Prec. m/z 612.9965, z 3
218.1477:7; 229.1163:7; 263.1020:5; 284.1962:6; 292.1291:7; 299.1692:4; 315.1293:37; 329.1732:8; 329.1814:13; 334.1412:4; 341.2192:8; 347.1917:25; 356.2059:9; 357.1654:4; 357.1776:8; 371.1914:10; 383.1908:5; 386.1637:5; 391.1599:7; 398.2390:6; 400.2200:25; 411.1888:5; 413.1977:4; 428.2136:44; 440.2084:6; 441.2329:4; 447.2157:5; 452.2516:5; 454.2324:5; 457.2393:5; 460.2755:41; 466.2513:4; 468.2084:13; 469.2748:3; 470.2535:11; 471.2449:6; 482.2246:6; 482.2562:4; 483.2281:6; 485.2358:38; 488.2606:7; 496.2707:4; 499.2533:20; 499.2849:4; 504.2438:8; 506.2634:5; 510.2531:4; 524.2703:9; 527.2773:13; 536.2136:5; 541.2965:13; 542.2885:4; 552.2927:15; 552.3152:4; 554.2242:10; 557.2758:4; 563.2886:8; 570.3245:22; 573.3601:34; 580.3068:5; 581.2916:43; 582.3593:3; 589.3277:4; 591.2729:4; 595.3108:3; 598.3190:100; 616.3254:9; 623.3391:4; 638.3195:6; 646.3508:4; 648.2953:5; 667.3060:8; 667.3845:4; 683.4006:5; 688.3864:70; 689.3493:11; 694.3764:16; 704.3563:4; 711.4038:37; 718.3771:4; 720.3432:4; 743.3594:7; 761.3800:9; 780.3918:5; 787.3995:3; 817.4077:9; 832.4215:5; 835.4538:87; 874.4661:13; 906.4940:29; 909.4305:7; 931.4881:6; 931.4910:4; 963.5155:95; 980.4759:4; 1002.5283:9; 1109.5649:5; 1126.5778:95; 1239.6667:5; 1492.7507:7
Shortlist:
  AVAENIIYGAFDILEAK (99%)
Precursor error: +0.4 ppm
Matched intensity: 69%
Bonds covered: 12 of 16
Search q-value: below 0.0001
From protein: Small ribosomal subunit protein uS7 (rpsG, B8H415)
Order not fixed by the main ion series: A1-E4, A16-K17
Fragment matches: y2 at 218.1477, internal DI at 229.1163, internal FD at 263.1020, internal YGA at 292.1291, internal AEN at 315.1293, y3-H2O at 329.1814, internal AFD at 334.1412, internal NII at 341.2192, y3 at 347.1917, internal ENI at 357.1776, b4 at 371.1914, internal GAFD at 391.1599, internal AENI at 428.2136, a5 at 457.2393, y4 at 460.2755, b5-NH3 at 468.2084, internal DILE at 471.2449, y9^2 at 482.2562, b5 at 485.2358, a6 at 570.3245, y5 at 573.3601, b6-H2O at 580.3068, b6-NH3 at 581.2916, b6 at 598.3190, y6 at 688.3864, b7-NH3 at 694.3764, b7 at 711.4038, y7 at 835.4538, b8 at 874.4661, y8 at 906.4940, b9 at 931.4881, y9 at 963.5155, b10 at 1002.5283, y10 at 1126.5778, y11 at 1239.6667

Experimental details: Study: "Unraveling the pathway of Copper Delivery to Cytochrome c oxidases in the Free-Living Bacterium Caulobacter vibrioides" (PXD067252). This one is from Caulobacter vibrioides NA1000. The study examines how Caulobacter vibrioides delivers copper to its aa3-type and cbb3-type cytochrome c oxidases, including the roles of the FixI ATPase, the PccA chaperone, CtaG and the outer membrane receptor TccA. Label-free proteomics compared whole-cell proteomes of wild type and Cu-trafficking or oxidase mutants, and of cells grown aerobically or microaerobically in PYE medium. Proteolysis: trypsin. Recorded on timsTOF Pro.